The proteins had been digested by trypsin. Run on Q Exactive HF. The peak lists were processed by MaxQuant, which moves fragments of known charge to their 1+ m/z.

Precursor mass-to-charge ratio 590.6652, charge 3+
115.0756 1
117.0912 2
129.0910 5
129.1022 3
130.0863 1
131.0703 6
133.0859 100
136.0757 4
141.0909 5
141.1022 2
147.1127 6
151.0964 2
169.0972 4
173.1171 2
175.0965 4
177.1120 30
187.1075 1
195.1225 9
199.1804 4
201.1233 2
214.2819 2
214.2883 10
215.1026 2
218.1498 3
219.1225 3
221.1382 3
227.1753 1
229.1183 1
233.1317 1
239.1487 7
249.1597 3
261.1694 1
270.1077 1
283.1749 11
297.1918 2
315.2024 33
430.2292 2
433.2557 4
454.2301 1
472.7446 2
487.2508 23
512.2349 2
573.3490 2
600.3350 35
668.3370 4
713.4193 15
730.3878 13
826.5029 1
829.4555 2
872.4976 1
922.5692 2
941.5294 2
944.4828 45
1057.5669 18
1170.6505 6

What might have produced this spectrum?
YLRPAEVDLLIGDPAK
Certainty: 99%

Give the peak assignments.
mz,ion
944.4828,b8
600.3350,y6
315.2024,y3
487.2508,y5
1057.5669,b9
713.4193,y7
730.3878,b6
1170.6505,b10
147.1127,y1
199.1804,LL-CO internal
136.0757,Y immonium
433.2557,b3
169.0972,PA internal
218.1498,y2
129.1022,y1-H2O
249.1597,a2
430.2292,y4
141.1022,PA-CO internal
829.4555,b7
215.1026,VD internal
297.1918,y3-H2O
512.2349,PAEVD internal
941.5294,y9
472.7446,b8^2
201.1233,y2-NH3
826.5029,y8
229.1183,EV internal
227.1753,LL internal
187.1075,VD-CO internal
130.0863,y1-NH3
270.1077,GDP internal

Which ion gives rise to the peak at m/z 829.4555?
Identity of m/z 829.4555: b7 - the first 7 residues (YLRPAEV), charge 1+.

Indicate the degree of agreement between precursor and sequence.
The calculated value is m/z 590.6647, and the resulting error is +0.8 ppm.